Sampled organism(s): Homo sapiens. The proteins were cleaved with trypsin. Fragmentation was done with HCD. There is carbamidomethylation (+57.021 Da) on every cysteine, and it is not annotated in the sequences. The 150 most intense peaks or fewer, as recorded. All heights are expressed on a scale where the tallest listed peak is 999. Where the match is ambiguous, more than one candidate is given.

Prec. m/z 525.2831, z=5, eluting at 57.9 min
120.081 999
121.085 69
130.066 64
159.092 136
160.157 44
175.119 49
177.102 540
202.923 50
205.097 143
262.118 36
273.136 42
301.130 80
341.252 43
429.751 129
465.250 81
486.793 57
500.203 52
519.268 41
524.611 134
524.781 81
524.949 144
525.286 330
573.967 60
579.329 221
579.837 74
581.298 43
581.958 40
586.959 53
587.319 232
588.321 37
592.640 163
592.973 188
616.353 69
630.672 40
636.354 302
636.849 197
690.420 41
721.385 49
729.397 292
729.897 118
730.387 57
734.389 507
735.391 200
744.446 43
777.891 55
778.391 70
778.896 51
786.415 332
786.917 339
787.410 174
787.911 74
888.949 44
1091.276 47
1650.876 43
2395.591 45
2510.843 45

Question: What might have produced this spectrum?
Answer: KIVMDFLGFNWNWINKQQGKR
Conf.: 0.99

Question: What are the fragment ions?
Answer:
mz,ion
120.081,Imm-F
121.085,Imm-F isotope
159.092,Imm-W
175.119,y1
177.102,internal GF-CO
205.097,internal GF
262.118,internal FN
273.136,internal NW-CO
301.130,internal NW
341.252,b3
429.751,y7++
465.250,internal FLGF
579.329,y9++
587.319,b5
588.321,b5 isotope
592.640,y14+++
592.973,y14+++ isotope
616.353,y5
636.354,y10++
729.397,y11++
729.897,y11++ isotope
734.389,b6
735.391,b6 isotope
744.446,y6
777.891,y12-NH3++
778.391,y12-NH3++ isotope
778.896,y12-NH3++ 2nd isotope
786.415,y12++
786.917,y12++ isotope

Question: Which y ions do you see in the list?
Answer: y1, y5, y6, y7, y9, y10, y11, y12 and y14.